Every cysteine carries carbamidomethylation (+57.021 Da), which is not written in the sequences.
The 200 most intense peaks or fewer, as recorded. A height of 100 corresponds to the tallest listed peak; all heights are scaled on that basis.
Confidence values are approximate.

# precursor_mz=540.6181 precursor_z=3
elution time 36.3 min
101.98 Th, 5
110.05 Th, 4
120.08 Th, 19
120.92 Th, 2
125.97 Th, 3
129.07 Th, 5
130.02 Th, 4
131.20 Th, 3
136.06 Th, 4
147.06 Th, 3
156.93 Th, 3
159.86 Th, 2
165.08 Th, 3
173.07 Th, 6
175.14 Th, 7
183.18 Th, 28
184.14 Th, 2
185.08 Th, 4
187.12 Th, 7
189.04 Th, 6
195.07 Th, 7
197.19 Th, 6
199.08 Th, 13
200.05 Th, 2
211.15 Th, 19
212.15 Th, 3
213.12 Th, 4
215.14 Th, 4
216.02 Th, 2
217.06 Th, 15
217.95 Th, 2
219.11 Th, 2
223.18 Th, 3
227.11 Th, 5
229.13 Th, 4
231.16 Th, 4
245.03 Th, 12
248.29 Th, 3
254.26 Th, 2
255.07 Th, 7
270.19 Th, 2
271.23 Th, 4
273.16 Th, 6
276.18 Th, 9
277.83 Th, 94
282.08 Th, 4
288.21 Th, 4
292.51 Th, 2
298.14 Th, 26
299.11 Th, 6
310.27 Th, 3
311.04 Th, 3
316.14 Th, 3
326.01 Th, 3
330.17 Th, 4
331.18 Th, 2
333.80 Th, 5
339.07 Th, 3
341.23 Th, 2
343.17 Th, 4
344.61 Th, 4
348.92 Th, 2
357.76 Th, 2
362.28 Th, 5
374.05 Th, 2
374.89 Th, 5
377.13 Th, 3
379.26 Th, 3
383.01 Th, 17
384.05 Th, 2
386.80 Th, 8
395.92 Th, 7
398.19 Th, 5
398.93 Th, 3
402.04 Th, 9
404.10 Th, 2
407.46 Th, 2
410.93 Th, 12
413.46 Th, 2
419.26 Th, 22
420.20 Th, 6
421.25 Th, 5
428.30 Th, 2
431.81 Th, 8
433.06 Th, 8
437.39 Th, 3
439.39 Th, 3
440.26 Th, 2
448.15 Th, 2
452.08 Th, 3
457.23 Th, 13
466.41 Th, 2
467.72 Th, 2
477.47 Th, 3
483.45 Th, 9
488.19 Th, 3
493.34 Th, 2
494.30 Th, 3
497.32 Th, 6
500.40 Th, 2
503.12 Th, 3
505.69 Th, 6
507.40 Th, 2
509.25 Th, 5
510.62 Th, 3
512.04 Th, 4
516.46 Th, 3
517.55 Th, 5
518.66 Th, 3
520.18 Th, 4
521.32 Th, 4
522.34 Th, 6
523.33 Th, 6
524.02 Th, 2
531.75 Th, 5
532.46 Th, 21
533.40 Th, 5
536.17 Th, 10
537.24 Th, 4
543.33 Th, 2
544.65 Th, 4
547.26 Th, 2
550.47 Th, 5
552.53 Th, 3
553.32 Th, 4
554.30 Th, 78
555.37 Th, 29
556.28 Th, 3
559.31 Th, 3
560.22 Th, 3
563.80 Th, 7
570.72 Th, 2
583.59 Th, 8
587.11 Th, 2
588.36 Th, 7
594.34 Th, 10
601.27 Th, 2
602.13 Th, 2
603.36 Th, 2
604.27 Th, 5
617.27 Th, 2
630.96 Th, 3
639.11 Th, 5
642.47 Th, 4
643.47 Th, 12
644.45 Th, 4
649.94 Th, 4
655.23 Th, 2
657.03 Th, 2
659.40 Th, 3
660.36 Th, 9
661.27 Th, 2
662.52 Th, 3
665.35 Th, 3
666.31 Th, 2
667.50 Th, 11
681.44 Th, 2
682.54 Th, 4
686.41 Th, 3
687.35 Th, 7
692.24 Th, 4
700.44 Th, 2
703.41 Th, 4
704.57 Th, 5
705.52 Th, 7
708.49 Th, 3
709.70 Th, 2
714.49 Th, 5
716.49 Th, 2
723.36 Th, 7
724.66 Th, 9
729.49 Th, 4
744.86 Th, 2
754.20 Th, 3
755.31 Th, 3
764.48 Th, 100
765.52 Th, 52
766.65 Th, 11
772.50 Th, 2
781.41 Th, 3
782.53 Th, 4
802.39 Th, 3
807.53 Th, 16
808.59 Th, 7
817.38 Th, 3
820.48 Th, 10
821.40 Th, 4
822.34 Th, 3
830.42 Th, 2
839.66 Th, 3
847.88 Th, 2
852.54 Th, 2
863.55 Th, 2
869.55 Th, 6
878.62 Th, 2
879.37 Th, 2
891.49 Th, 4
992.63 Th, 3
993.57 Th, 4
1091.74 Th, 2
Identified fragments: 175.14 y(1) +R, 594.34 y(5), 820.48 y(7) +PE, 410.93 y(7) 2+, 891.49 y(8) +A, 215.14 b(2) +LT, 729.49 b(7), 419.26 y(3)-NH3, 120.08 imm F, 420.20 y(3)-NH3 M+1, 821.40 y(7) M+1
Putative peptide: LTADKVTAPEASNFR (0.99)
Mods: none
Formula: C70H114N20O24
Precursor mass error: +0.6 ppm
Matched intensity: 8%
Protein match: MYND finger domain-containing protein (TGME49_285810, S8GGU2)
Location: 1097-1111
Taxon: Toxoplasma gondii
Order not shown by the fragments: L1-T2, A3-T7, P9-E10, A11-F14

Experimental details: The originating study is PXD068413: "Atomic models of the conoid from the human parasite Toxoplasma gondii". The sample was taken from Toxoplasma gondii. The digestion used trypsin. The peptides were measured on Orbitrap Eclipse. Fragments were measured at unit resolution, so match them within 0.5 m/z.